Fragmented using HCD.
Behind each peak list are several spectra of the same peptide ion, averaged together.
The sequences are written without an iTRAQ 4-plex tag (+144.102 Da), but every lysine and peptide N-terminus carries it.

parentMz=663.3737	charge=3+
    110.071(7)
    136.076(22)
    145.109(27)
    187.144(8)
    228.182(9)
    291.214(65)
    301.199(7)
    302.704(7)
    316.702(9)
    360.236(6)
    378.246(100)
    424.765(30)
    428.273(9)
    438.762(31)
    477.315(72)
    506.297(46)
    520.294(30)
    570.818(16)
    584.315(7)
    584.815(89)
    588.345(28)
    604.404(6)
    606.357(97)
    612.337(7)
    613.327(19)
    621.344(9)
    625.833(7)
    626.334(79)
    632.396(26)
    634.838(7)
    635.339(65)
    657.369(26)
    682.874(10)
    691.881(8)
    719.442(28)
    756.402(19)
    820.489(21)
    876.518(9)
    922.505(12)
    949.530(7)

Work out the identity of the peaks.
y1 +K 291.214, y2 +S 378.246, y3 +V 477.315, y4 +E 606.357, y5 +I 719.442, y6 +T 820.489, y7 +E 949.530, b3 +NTK 632.396, b3++ 316.702, b5 +PF 876.518, b5++ 438.762, b6++ +Y 520.294, b7++ +E 584.815, b8++ +T 635.339, b9++ +I 691.881, b10++ +E 756.402, y2-H2O 360.236, y4-H2O 588.345, b8-H2O++ 626.334, b9-H2O++ 682.874, a3 604.404, parent-H2O+++ 657.369, immonium Y 136.076, whole tag 145.109

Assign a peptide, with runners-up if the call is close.
NTKPFYETIEVSK (almost certain)

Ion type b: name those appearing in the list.
b3, b5, b6, b7, b8, b9 and b10.

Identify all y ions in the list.
y1, y2, y3, y4, y5, y6 and y7.

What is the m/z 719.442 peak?
m/z 719.442 is identified as y5, representing the last 5 residues (IEVSK), charge 1+.